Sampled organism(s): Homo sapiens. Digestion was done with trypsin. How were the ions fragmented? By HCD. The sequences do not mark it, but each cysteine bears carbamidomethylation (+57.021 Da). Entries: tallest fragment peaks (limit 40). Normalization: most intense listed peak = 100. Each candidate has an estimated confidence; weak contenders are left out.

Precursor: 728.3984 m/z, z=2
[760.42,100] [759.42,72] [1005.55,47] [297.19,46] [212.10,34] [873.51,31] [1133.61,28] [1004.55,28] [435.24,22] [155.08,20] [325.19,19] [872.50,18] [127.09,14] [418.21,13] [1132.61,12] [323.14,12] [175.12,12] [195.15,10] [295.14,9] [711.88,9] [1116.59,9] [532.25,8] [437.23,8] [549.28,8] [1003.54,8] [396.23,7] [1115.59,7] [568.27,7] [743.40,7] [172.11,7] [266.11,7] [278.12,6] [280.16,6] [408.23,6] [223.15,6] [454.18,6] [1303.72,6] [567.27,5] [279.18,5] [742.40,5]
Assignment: GPGLQMLPINPYR
Confidence: secure
Chemical formula: C66H106N18O17S | Monoisotopic mass: 1454.7704 Da | Error: +8.1 ppm | Share of listed intensity explained: 45% | Bond coverage: 9 of 12 | Taxon: Homo sapiens | Order taken from the database: G1-P2, P8-I9, P11-Y12
Peak labels:
759.42	y6
297.19	a4
212.10	b3
435.24	y3
155.08	b2
325.19	b4
872.50	y7
127.09	a2
418.21	y3-NH3
175.12	y1
532.25	y4-NH3
549.28	y4
1003.54	y8
396.23	int. PGLQ
567.27	b6-NH3
742.40	y6-NH3